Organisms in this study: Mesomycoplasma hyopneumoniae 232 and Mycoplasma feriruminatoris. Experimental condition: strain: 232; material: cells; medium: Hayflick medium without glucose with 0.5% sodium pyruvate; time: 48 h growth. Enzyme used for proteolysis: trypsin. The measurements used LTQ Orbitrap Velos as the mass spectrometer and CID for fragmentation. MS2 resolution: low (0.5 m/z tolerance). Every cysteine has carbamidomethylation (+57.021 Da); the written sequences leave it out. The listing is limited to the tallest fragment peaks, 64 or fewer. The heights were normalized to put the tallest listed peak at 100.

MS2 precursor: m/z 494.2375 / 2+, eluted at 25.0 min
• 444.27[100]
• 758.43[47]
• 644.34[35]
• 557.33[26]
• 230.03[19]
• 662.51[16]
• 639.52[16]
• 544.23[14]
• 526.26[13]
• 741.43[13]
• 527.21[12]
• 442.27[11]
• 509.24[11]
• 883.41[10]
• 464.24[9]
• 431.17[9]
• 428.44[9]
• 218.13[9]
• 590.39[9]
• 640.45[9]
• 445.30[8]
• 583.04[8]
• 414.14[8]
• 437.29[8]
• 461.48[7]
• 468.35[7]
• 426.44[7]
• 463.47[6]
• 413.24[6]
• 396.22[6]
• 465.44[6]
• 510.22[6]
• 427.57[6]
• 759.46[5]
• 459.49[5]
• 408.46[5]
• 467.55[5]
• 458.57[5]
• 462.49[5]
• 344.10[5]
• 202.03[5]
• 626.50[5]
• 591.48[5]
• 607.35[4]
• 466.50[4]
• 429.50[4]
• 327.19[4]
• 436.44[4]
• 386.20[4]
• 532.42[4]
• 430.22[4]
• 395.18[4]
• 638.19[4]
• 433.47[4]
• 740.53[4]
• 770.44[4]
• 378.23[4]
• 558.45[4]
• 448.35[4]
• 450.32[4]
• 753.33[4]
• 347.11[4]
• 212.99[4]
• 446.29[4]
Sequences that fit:
1. NDNSLPEAK (confidence 90%)
Monoisotopic mass: 986.4669 Da
Share of listed intensity explained: 58%
Backbone bonds with an ion: 6 of 8
Protein's organism: Mesomycoplasma hyopneumoniae
Order taken from the database: N1-D2, A8-K9
Ions assigned:
a2: 202.03
b2-NH3: 212.99
y2: 218.13
b2: 230.03
b3-NH3: 327.19
b3: 344.10
y3: 347.11
b4-H2O: 413.24
b4-NH3: 414.14
y8-H2O 2+: 428.44
b4: 431.17
y4: 444.27
y4 M+1: 445.30
b5-H2O: 526.26
b5: 544.23
y5: 557.33
y5 M+1: 558.45
y6: 644.34
y7-NH3: 741.43
b7-NH3: 753.33
y7: 758.43
y7 M+1: 759.46
b7: 770.44